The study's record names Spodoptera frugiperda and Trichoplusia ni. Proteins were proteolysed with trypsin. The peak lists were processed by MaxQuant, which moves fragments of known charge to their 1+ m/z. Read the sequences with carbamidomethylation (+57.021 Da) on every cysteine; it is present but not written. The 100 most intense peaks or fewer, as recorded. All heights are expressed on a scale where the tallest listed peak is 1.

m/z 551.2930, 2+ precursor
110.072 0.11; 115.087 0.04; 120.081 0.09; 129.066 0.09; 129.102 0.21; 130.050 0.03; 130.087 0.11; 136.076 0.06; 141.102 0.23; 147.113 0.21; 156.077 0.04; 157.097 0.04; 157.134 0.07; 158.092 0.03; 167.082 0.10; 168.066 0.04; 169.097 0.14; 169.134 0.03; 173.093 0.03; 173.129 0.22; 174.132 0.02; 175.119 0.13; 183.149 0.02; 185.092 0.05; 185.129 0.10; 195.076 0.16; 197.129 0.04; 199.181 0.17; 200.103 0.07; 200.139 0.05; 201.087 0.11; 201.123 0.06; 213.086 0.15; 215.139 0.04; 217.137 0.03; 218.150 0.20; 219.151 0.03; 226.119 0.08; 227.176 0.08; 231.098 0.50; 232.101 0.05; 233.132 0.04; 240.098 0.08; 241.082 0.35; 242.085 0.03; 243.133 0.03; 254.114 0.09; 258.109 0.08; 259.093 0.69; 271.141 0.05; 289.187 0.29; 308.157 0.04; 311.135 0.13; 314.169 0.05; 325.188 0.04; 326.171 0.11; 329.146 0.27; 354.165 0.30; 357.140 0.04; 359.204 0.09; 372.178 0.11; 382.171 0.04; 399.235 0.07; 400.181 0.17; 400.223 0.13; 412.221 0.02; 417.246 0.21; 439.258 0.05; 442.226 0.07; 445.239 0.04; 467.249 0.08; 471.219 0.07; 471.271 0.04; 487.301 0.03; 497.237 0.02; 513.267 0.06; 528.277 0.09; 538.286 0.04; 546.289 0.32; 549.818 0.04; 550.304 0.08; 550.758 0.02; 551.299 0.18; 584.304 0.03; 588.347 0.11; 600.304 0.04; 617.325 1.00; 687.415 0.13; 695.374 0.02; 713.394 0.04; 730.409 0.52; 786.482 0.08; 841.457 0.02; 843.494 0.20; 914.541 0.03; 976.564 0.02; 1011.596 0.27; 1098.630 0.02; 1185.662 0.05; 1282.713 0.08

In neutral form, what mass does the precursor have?
From (m/z − 1.00728) × 2 we get 1100.571 Da.

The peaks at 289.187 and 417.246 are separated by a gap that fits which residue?
gap=128.059; residue=glutamine (Q); residue mass=128.059

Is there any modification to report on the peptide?
No, none to report.

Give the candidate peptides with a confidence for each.
1) EELLAEQAAK | high

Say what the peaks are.
y6 at 617.325 | b2 at 259.093 | y7 at 730.409 | a2 at 231.098 | b2-18 at 241.082 | y5 at 546.289 | b3-18 at 354.165 | y3 at 289.187 | internal-AEQ at 329.146 | y1-18 at 129.102 | y1 at 147.113 | y4 at 417.246 | y2 at 218.150 | y8 at 843.494 | internal-LL-28 at 199.181 | internal-AEQA at 400.181 | internal-AEQ-18 at 311.135 | y4-17 at 400.223 | y1-17 at 130.087 | b3 at 372.178 | internal-AE at 201.087 | internal-LA at 185.129 | y5-18 at 528.277 | b4-18 at 467.249 | internal-EQ at 258.109 | internal-EQ-18 at 240.098 | internal-LL at 227.176 | internal-QA at 200.103 | internal-LA-28 at 157.134 | y4-18 at 399.235 | internal-LAEQ at 442.226 | y2-17 at 201.123 | internal-LAE at 314.169 | internal-QAA at 271.141 | a2 M+1 at 232.101 | y2-18 at 200.139 | internal-EL-28 at 215.139 | y6-17 at 600.304 | b5-18 at 538.286 | b2-18 M+1 at 242.085 | internal-EL at 243.133 | y2 M+1 at 219.151 | internal-AE-28 at 173.093

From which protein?
Protein krasavietz (LOC118277949, A0A9R0EQT0, Spodoptera frugiperda), residues 311 to 320; it is shared, with other genes numbering 2.